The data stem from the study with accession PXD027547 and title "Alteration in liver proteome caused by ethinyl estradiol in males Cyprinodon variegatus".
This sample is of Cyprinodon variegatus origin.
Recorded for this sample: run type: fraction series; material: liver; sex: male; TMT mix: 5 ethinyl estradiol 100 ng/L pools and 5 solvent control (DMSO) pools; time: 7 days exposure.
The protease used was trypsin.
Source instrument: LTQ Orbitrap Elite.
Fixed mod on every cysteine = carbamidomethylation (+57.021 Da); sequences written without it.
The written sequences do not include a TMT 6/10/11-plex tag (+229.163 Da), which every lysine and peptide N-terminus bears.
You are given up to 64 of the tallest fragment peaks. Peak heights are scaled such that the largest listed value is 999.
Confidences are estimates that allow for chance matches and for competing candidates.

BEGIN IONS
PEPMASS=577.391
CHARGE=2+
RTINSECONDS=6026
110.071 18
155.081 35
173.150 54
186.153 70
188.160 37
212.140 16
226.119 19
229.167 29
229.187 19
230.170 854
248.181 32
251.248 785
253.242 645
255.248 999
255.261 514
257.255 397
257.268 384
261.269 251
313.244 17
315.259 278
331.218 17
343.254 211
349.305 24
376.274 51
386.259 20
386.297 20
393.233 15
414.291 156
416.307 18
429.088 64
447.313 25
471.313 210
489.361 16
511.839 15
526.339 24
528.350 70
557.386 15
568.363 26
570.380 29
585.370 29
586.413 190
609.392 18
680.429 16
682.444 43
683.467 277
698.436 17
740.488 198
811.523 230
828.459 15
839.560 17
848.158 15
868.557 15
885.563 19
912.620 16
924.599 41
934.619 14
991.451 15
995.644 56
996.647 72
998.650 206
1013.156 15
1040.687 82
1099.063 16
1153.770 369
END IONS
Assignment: IAGPPKL, probability 98%
Cleavages seen: 6 of 6
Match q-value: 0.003
Protein match: NADH dehydrogenase [ubiquinone] 1 alpha subcomplex subunit 11 (A0A3Q2CXQ5)
Residues whose order the peaks leave open: none
Peaks accounted for:
489.361  y2+
586.413  y3+
683.467  y4+
740.488  y5+
811.523  y6+
343.254  b1+
414.291  b2+
471.313  b3+
568.363  b4+
511.839  b6++
315.259  a1+
386.297  a2+
1153.770  precursor+
226.119  int. AGP
609.392  int. GPPK
230.170  intact tag